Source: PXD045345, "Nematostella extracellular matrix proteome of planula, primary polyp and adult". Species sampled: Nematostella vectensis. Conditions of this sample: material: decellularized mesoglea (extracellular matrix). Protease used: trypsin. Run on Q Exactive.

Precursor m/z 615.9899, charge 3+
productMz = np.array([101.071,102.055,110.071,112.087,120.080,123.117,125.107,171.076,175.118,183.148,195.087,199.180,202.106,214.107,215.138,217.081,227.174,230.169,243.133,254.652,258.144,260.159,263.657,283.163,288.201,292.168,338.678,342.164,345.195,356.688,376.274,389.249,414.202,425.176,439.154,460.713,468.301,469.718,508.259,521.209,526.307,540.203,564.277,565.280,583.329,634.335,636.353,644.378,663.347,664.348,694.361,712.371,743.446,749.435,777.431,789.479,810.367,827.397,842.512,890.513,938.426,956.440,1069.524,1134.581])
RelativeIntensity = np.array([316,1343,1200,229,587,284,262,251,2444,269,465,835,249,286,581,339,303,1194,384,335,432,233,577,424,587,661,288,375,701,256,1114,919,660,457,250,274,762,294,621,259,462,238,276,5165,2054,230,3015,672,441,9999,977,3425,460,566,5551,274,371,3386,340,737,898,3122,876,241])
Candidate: [TMT6plex]-DYGVLLEN[Deamidated]EGHTLR, probability 99%
Backbone bonds with an ion: 13 of 13
Protein's organism: Nematostella vectensis
Precursor neutral mass: 1844.948 Da
Assigned peaks: 664.35 b4, 777.43 b5, 565.28 b3, 712.37 y6, 827.40 y7, 956.44 y8, 636.35 a4, 175.12 y1, 583.33 y5, 102.06 imm. E, 110.07 imm. H, 230.17 intact tag, 694.36 y6-H2O, 389.25 y3, 938.43 y8-H2O, 1069.52 y9, 199.18 int(LL-CO), 890.51 b6, 345.20 b1, 292.17 y5++, 414.20 y7++, 508.26 b2, 288.20 y2, 215.14 int(TL), 263.66 y4++, 749.44 a5, 195.09 int(GH), 526.31 y4, 425.18 int(EGHT), 283.16 y5-H2O++, 243.13 int(LE), 810.37 y7-NH3, 254.65 y4-H2O++, 227.17 int(LL), 469.72 y8-H2O++, 356.69 y6++, 439.15 int(N[Deamidated]EGH), 1134.58 b8, 112.09 imm. R-NH3